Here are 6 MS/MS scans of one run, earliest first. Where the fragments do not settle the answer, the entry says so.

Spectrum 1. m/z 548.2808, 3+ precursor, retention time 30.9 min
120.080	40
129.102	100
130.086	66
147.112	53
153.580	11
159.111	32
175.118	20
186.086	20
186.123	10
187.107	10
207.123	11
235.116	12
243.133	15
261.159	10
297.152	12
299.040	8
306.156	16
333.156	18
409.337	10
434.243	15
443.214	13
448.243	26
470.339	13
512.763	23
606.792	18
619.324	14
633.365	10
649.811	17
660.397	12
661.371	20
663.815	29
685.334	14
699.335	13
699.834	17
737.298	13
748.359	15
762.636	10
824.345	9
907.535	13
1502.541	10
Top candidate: KGQFLSPHEMGNAVK
Estimated probability: 99%
Other possibilities: -
Elemental formula: C72H115N21O21S
Protein's organism: Nitrospira moscoviensis
Order not shown by the fragments: K1-G2, Q3-S6, M10-G11
Ions assigned:
y1-18	129.102
y1-17	130.086
y1	147.112
F immonium	120.080
y3^2	159.111
b12^2	663.815
b8^2	448.243
b9^2	512.763
b6	661.371
int(GQ)	186.086
b11^2	606.792
int(GQF)	333.156
b13^2 isotope	699.834
y7	748.359
y6	619.324
b13^2	699.335
y8^2	443.214
int(PH)	235.116
b3-17	297.152
int(PH-28)	207.123
b2	186.123
int(FL)	261.159

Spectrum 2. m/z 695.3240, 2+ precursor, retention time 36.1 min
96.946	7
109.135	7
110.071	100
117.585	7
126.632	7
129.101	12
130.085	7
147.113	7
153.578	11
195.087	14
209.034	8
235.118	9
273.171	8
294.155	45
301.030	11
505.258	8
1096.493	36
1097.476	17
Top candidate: VGHPSEMFSVGDK
Estimated probability: 90%
Other possibilities: -
Elemental formula: C60H92N16O20S
Protein's organism: Nitrospira moscoviensis
Order not shown by the fragments: V1-H3, P4-F8, S9-D12
Ions assigned:
H immonium	110.071
b3	294.155
y10	1096.493
int(GH)	195.087
a2	129.101
int(HP)	235.118
y5	505.258
y1	147.113
y1-17	130.085

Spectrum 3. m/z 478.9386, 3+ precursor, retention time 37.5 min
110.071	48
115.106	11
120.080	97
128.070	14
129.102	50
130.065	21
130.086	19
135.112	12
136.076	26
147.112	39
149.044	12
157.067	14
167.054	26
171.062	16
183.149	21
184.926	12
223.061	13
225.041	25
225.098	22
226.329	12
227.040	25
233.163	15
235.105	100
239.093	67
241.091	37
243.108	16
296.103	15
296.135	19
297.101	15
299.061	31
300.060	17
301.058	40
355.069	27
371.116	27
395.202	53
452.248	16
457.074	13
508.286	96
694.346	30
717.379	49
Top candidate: HSAVLPIGGQNLTK
Estimated probability: 90%
Other possibilities: -
Elemental formula: C63H107N19O19
Protein's organism: Nitrospira moscoviensis
Order not shown by the fragments: H1-S2, P6-T13
Ions assigned:
b5	508.286
b4	395.202
y1-18	129.102
H immonium	110.071
y1	147.112
b2	225.098
y1-17	130.086
b3	296.135
int(GGQ)	243.108

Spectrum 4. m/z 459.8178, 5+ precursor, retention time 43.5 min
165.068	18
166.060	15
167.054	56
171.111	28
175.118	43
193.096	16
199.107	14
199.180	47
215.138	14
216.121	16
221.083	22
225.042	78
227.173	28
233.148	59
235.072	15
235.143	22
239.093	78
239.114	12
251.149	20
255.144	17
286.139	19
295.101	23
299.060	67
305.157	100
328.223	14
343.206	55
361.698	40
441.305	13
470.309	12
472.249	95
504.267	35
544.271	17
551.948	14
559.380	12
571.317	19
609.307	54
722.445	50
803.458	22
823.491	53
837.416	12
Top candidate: M(+15.99)QGYFHGTGHGVGLDIHEAPR
Estimated probability: 90%
Other possibilities: -
Elemental formula: C100H147N31O30S
Protein's organism: Nitrospira moscoviensis
Order not shown by the fragments: M1-V12, G13-L14, A19-P20
Ions assigned:
y5^2	305.157
y4	472.249
y3	343.206
y5	609.307
y1	175.118
y6^2	361.698
y9^2	504.267
int(GLD)	286.139
y2-17	255.144
y7	837.416

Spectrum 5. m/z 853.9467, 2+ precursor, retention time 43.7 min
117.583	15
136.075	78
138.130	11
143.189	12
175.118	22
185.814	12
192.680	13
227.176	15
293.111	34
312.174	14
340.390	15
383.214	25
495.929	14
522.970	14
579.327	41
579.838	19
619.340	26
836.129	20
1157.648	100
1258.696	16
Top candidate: GVYETPGGTILHVAHR
Estimated probability: 90%
Other possibilities: -
Elemental formula: C76H119N23O22
Protein's organism: Nitrospira moscoviensis
Order not shown by the fragments: G1-E4, P6-L11, H12-V13
Ions assigned:
y11	1157.648
Y immonium	136.075
y11^2	579.327
int(YE)	293.111
y5	619.340
y3	383.214
y1	175.118
y12	1258.696
int(IL)	227.176
y2	312.174

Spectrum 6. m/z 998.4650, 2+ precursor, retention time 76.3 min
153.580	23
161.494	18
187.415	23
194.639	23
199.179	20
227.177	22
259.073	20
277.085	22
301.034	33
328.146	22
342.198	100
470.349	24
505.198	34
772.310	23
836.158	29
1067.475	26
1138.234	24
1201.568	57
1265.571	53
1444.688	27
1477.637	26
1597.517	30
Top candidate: LLDIM(+15.99)EPTPETM(+15.99)DSLMK
Estimated probability: 45%
Other possibilities: LLDIM(+15.99)EPTPETMDSLM(+15.99)K, 40%
The peaks do not settle the modification site.
Protein's organism: Nitrospira moscoviensis
Ions assigned for the leading candidate:
b3	342.198
y11	1265.571
int(DIM(+15.99)E)	505.198
y9	1067.475
b2	227.177
a2	199.179

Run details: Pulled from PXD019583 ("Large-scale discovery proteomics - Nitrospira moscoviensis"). Species of origin: Nitrospira moscoviensis. Sample details: run type: fraction series; strain: M-1; genome: NZ_CP011801.1; material: cells; medium: NOB mineral salts medium with nitrite; setting: membrane bioreactor, steady state; extract: soluble protein fraction, high pH reversed-phase fractionated; fraction: high pH fraction 5. Digest: trypsin. The spectra were recorded on Q Exactive.